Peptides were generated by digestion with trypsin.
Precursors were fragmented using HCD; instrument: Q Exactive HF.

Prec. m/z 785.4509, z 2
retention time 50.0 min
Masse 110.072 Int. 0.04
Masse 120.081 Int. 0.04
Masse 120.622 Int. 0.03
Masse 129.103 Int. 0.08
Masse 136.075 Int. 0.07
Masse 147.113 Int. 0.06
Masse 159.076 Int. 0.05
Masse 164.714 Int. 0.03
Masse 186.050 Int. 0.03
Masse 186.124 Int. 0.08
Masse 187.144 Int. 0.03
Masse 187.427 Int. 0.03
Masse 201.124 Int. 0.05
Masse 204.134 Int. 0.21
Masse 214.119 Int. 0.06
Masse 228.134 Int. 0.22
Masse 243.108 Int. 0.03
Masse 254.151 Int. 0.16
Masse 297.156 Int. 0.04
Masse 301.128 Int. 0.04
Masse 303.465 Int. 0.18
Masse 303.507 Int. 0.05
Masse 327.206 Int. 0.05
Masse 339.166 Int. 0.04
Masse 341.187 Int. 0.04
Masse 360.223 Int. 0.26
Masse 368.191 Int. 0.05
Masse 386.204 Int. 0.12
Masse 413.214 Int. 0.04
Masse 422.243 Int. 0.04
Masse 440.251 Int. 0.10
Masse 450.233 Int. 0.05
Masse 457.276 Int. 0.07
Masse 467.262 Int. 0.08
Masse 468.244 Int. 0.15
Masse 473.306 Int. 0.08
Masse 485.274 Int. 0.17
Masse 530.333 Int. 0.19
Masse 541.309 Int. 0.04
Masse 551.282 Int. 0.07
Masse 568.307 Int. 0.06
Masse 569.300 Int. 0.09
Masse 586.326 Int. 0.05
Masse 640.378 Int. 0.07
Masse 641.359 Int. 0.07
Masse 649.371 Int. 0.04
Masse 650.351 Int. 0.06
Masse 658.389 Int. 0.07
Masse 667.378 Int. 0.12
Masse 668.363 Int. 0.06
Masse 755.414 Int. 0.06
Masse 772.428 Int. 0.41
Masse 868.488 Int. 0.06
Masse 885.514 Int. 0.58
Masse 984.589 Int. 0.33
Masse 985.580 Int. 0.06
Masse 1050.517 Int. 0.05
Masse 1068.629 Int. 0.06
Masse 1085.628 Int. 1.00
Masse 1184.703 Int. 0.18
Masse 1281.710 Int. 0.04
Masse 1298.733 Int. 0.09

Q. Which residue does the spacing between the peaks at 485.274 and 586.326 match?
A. Delta = 101.052; match: threonine (T) (residue mass 101.048).

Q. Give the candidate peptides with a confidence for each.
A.
  GTLNVTVINQGIGVGK | very strong

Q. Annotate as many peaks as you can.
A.
129.103 → y1-H2O
147.113 → y1
159.076 → b2
186.124 → y2-H2O
201.124 → int(VT)
204.134 → y2
214.119 → int(NV)
228.134 → int(LN)
243.108 → int(NQ)
254.151 → b3-H2O
360.223 → y4
368.191 → b4-H2O
386.204 → b4
413.214 → int(INQG)
457.276 → a5
467.262 → b5-H2O
468.244 → b5-NH3
473.306 → y5
485.274 → b5
530.333 → y6
568.307 → b6-H2O
569.300 → b6-NH3
586.326 → b6
641.359 → y7-NH3
658.389 → y7
667.378 → b7-H2O
668.363 → b7-NH3
755.414 → y8-NH3
772.428 → y8
868.488 → y9-NH3
885.514 → y9
984.589 → y10
1085.628 → y11
1184.703 → y12
1281.710 → y13-NH3
1298.733 → y13

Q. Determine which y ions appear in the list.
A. y1, y2, y4, y5, y6, y7, y8, y9, y10, y11, y12 and y13.

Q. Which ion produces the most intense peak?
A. The ion at m/z 1085.628 is y11, corresponding to the last 11 residues (TVINQGIGVGK), charge 1+.

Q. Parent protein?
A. Phosphoacetylglucosamine mutase (nst, Q9VTZ4), residues 234 to 249.